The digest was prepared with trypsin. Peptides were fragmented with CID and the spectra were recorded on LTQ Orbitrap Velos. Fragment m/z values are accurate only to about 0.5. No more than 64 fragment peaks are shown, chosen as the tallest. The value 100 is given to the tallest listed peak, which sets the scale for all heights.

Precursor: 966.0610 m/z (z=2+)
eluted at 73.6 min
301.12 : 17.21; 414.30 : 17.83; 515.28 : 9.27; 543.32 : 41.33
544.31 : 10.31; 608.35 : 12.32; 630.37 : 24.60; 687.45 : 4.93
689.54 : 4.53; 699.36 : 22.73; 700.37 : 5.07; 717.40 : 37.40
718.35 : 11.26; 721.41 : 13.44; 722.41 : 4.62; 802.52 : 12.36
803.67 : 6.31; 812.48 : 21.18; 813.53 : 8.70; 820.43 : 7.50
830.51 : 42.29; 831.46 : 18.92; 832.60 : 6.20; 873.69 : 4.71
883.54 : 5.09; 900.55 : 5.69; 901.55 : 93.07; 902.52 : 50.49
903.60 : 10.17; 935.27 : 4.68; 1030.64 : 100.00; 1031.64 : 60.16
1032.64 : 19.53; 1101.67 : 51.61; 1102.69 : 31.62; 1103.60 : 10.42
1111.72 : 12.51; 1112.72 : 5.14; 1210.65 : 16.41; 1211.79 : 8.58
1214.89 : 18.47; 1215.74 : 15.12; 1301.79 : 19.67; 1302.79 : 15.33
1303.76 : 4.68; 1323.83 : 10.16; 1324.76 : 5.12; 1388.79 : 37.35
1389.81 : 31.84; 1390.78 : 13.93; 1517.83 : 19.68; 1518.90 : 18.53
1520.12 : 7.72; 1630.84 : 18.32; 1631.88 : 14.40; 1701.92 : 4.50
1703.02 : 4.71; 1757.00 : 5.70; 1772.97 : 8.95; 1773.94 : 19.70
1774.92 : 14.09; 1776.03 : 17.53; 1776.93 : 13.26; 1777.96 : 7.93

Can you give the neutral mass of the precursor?
1930.107 Da = 2 × (m/z − 1.00728).

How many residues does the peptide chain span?
16 residues long.

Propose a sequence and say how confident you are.
1. [TMT6plex]-ALESSLAPIVIFATNR (0.99)

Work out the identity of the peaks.
608.35: y5, 721.41: y6 +I, 820.43: y7 +V, 1030.64: y9 +PI, 1101.67: y10 +A, 1214.89: y11 +L, 1301.79: y12 +S, 1388.79: y13 +S, 1517.83: y14 +E, 1630.84: y15 +L, 301.12: b1 +[TMT6plex]-A, 414.30: b2 +L, 543.32: b3 +E, 630.37: b4 +S, 717.40: b5 +S, 830.51: b6 +L, 901.55: b7 +A, 1111.72: b9 +PI, 1210.65: b10 +V, 1323.83: b11 +I, 1757.00: b15, 699.36: b5-H2O, 812.48: b6-H2O, 883.54: b7-H2O, 515.28: a3, 689.54: a5, 802.52: a6, 873.69: a7, 544.31: b3 isotope, 718.35: b5 isotope, 722.41: y6 isotope, 813.53: b6-H2O isotope, 831.46: b6 isotope, 902.52: b7 isotope, 1031.64: y9 isotope, 1102.69: y10 isotope, 1112.72: b9 isotope, 1211.79: b10 isotope, 1215.74: y11 isotope, 1302.79: y12 isotope, 1324.76: b11 isotope, 1389.81: y13 isotope, 1518.90: y14 isotope, 1631.88: y15 isotope

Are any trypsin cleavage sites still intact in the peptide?
It has none.

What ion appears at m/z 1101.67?
m/z: 1101.67 | Ion: y10 | Description: the last 10 residues (APIVIFATNR), charge 1+

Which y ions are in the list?
y5, y6, y7, y9, y10, y11, y12, y13, y14 and y15.

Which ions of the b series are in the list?
b1, b2, b3, b4, b5, b6, b7, b9, b10, b11 and b15.